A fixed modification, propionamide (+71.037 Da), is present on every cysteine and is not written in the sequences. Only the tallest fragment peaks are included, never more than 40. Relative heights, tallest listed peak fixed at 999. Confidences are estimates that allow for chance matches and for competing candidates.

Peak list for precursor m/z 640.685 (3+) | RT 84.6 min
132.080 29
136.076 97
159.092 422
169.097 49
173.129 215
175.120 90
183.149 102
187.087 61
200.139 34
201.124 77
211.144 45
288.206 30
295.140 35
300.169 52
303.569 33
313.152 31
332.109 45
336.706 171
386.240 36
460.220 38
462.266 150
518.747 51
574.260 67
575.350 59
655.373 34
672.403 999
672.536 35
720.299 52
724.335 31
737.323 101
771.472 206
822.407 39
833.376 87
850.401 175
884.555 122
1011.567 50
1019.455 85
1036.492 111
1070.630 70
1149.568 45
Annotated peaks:
ion	m/z
imm(Y)	136.076
imm(W)	159.092
int. IS-CO	173.129
y1	175.120
int. PI-CO	183.149
int. IS	201.124
int. PI	211.144
y2	288.206
b3-H2O	295.140
int. LW	300.169
b3	313.152
y6++	336.706
y7++	386.240
b4	460.220
y4	462.266
b5	574.260
y5	575.350
y6-NH3	655.373
y6	672.403
b6-NH3	720.299
b6	737.323
y7	771.472
b7-NH3	833.376
b7	850.401
y8	884.555
b8-NH3	1019.455
b8	1036.492
y9	1070.630
b9	1149.568
Interpretation: PSQFNYLWIVPISSIR
Confidence: confident
Modified residues: none
Elemental formula: C92H138N22O23
Calculated monoisotopic mass: 1919.0305 Da
Backbone bonds with an ion: 12 of 15
From protein: Aminopeptidase N (ANPEP, P79098)
Protein positions: 575-590
Protein's organism: Bos taurus

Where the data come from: This one is from Bos taurus. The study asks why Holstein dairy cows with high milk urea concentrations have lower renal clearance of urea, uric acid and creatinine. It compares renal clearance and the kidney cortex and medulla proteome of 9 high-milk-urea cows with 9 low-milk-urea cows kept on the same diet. Recorded for this sample: strain: German Holstein; material: kidney cortex and medulla; medium: total mixed ration, 15% crude protein. Digestion of the proteins employed trypsin. The instrument was Q Exactive HF.